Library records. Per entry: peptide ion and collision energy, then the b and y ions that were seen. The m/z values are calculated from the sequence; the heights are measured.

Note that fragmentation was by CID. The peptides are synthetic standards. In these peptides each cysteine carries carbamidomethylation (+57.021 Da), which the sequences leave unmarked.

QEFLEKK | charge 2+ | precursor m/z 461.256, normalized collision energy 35
> (147.113,4%) y1
> (258.108,61%) b2
> (259.171,4%) y4(2+)
> (275.208,10%) y2
> (404.250,10%) y3
> (405.177,2%) b3
> (518.261,7%) b4
> (647.304,11%) b5
> (664.403,100%) y5
> (775.398,5%) b6
> (793.445,1%) y6

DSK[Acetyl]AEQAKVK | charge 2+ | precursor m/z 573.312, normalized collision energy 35
> (203.066,2%) b2
> (246.181,10%) y2
> (373.172,31%) b3
> (374.276,13%) y3
> (444.209,11%) b4
> (445.313,14%) y4
> (472.282,50%) y8(2+)
> (500.259,2%) b9(2+)
> (515.798,100%) y9(2+)
> (701.310,5%) b6
> (702.414,38%) y6
> (772.347,15%) b7
> (773.452,76%) y7
> (900.442,6%) b8
> (943.557,6%) y8
> (999.511,32%) b9

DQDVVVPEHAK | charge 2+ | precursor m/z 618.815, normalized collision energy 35
> (244.093,10%) b2
> (340.690,2%) y6(2+)
> (355.209,2%) y3
> (359.120,33%) b3
> (439.758,3%) y8(2+)
> (458.188,32%) b4
> (484.251,1%) y4
> (497.272,6%) y9(2+)
> (557.257,32%) b5
> (561.301,13%) y10(2+)
> (581.304,100%) y5
> (656.325,30%) b6
> (680.373,58%) y6
> (779.441,85%) y7
> (878.509,14%) y8
> (993.536,20%) y9
> (1019.479,3%) b9
> (1090.516,2%) b10

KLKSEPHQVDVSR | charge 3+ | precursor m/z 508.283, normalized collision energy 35
> (175.119,1%) y1
> (242.186,3%) b2
> (262.151,2%) y2
> (352.190,1%) y6(2+)
> (361.219,14%) y3
> (370.281,2%) b3
> (410.737,17%) b7(2+)
> (420.720,9%) y7(2+)
> (457.313,2%) b4
> (469.246,100%) y8(2+)
> (474.767,12%) b8(2+)
> (476.246,13%) y4
> (524.301,7%) b9(2+)
> (533.767,1%) y9(2+)
> (575.315,21%) y5
> (577.283,12%) y10(2+)
> (581.814,10%) b10(2+)
> (586.356,49%) b5
> (631.349,2%) b11(2+)
> (641.331,29%) y11(2+)
> (674.865,2%) b12(2+)
> (697.873,46%) y12(2+)
> (703.373,25%) y6
> (820.468,6%) b7
> (840.432,1%) y7
> (937.485,3%) y8

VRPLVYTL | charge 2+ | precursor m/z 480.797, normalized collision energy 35
> (233.150,19%) y2
> (256.177,4%) b2
> (364.726,7%) b6(2+)
> (396.213,32%) y3
> (415.250,100%) b7(2+)
> (466.314,6%) b4
> (495.281,2%) y4
> (565.382,47%) b5
> (705.418,6%) y6
> (728.445,37%) b6
> (829.493,19%) b7

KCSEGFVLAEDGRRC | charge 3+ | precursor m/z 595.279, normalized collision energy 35
> (274.640,6%) y4(2+)
> (332.153,1%) y5(2+)
> (538.269,1%) y9(2+)
> (548.272,2%) y4
> (640.314,8%) y11(2+)
> (704.836,5%) y12(2+)
> (748.352,24%) y13(2+)
> (803.394,2%) b14(2+)
> (828.367,100%) y14(2+)
> (1236.557,1%) b11

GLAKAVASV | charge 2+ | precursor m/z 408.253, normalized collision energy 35
> (118.086,7%) y1
> (171.113,27%) b2
> (205.118,49%) y2
> (242.150,7%) b3
> (276.155,51%) y3
> (349.713,20%) b8(2+)
> (370.245,7%) b4
> (375.224,7%) y4
> (441.282,9%) b5
> (446.261,9%) y5
> (540.350,82%) b6
> (574.356,16%) y6
> (611.388,76%) b7
> (645.393,84%) y7
> (698.420,100%) b8

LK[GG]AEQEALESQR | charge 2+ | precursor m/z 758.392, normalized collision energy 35
> (303.178,5%) y2
> (356.229,18%) b2
> (390.210,40%) y3
> (427.266,16%) b3
> (442.727,3%) b7(2+)
> (499.269,1%) b8(2+)
> (519.252,44%) y4
> (556.309,13%) b4
> (580.781,2%) y10(2+)
> (632.336,27%) y5
> (671.336,1%) b11(2+)
> (684.367,8%) b5
> (701.850,37%) y11(2+)
> (703.373,35%) y6
> (813.410,13%) b6
> (832.416,26%) y7
> (884.447,15%) b7
> (960.474,29%) y8
> (997.531,27%) b8
> (1089.517,36%) y9
> (1126.574,29%) b9
> (1160.554,100%) y10
> (1213.606,6%) b10
> (1341.664,4%) b11

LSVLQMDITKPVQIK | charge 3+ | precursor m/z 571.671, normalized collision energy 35
> (201.123,5%) b2
> (300.192,4%) b3
> (413.276,3%) b4
> (463.805,4%) y8(2+)
> (521.319,2%) y9(2+)
> (541.334,2%) b5
> (565.318,2%) b10(2+)
> (584.377,5%) y5
> (586.839,13%) y10(2+)
> (650.868,43%) y11(2+)
> (707.410,80%) y12(2+)
> (727.408,3%) b13(2+)
> (756.945,100%) y13(2+)
> (787.402,1%) b7
> (800.461,38%) y14(2+)